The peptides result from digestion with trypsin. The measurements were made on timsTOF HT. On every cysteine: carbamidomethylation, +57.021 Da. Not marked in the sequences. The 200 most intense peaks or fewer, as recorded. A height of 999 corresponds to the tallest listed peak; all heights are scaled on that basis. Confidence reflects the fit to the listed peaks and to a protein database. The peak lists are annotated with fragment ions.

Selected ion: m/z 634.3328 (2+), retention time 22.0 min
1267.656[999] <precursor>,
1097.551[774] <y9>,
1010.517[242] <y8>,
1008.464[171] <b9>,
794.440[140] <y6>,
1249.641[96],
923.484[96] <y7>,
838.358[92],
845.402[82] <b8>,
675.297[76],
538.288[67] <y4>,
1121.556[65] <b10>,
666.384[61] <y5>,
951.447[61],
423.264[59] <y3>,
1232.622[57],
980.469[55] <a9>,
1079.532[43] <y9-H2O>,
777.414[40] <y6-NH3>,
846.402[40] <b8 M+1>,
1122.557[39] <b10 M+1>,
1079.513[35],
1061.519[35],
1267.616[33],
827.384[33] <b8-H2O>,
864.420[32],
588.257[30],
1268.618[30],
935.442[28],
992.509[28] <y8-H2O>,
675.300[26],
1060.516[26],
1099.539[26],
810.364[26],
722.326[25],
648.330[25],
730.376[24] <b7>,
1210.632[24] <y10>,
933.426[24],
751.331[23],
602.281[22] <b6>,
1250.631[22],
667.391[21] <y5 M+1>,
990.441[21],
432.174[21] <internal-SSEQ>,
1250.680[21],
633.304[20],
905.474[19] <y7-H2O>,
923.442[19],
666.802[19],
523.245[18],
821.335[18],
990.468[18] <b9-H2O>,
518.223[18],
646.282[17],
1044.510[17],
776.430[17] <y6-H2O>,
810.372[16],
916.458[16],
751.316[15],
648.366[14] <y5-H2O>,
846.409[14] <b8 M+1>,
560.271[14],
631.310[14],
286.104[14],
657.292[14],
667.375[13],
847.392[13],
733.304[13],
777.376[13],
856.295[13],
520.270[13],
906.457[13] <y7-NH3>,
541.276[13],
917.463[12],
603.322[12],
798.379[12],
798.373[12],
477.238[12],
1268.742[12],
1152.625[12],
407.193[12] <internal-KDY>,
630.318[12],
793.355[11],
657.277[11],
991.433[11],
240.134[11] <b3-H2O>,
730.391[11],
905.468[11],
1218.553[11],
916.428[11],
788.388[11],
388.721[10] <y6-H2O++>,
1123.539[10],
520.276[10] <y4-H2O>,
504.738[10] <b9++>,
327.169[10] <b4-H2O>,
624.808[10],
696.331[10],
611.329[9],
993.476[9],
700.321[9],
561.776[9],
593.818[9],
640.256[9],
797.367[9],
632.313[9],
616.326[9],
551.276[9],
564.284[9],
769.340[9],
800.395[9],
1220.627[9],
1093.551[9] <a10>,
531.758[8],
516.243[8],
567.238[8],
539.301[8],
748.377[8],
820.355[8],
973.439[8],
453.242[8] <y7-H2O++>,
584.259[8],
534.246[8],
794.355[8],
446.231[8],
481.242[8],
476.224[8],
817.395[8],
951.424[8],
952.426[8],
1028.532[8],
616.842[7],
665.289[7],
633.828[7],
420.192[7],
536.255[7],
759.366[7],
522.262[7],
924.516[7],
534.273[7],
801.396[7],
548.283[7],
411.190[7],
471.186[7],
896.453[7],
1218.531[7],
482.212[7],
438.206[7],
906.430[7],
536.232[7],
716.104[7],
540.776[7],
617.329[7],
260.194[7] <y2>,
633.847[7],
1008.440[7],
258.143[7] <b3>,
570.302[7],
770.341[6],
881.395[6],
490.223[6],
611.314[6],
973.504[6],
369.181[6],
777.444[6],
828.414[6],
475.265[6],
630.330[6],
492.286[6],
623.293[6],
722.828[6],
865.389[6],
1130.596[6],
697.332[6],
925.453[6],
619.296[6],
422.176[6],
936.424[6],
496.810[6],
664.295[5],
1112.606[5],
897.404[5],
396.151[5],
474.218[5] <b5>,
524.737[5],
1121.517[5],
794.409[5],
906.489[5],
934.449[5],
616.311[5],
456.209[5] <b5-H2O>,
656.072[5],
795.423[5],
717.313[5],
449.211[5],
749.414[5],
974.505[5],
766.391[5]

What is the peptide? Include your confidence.
* GISSEQKDYIK: 99%

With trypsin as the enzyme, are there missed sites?
missed=1; after K7.